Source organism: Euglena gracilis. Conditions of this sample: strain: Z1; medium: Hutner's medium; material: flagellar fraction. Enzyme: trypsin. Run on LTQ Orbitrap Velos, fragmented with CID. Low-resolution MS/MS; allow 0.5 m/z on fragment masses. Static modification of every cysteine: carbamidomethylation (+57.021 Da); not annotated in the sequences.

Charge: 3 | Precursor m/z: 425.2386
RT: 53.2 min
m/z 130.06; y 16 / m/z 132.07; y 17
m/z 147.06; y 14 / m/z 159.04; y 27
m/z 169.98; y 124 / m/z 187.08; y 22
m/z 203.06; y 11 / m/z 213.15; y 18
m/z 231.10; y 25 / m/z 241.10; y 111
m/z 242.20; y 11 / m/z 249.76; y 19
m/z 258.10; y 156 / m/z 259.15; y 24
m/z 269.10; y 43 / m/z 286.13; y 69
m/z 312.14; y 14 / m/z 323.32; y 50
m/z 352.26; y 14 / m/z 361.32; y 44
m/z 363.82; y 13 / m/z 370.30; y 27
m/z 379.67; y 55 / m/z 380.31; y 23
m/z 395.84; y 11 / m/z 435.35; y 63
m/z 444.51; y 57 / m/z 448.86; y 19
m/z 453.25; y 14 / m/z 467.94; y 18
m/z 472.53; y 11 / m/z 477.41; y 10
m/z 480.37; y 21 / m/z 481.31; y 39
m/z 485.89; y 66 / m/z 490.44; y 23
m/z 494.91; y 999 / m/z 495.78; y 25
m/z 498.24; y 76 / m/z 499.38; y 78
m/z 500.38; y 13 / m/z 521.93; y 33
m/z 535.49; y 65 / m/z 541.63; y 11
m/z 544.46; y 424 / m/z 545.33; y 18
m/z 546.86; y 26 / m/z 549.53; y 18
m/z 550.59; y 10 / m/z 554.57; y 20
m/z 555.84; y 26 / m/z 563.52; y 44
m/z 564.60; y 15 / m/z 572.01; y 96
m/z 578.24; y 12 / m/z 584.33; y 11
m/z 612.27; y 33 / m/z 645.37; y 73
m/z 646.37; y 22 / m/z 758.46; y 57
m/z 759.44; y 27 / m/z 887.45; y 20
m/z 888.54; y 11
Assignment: WVTEIFHTLK
Confidence: 99%
Theoretical neutral mass: 1272.6867 Da | Explained intensity: 56% | Backbone bonds with an ion: 5 of 9 | Protein match: phosphopyruvate hydratase (eno29, Q9LEK6) | Position in protein: 238-247 | Stretches of unproven order: T3-E4, F6-H7, T8-K10
Ions assigned: {"361.32": "y3", "645.37": "y5", "323.32": "y5(2+)", "758.46": "y6", "494.91": "y8(2+)", "544.46": "y9(2+)", "286.13": "b2", "480.37": "y4-H2O", "481.31": "y4-NH3", "258.10": "a2", "646.37": "y5 iso1", "759.44": "y6 iso1"}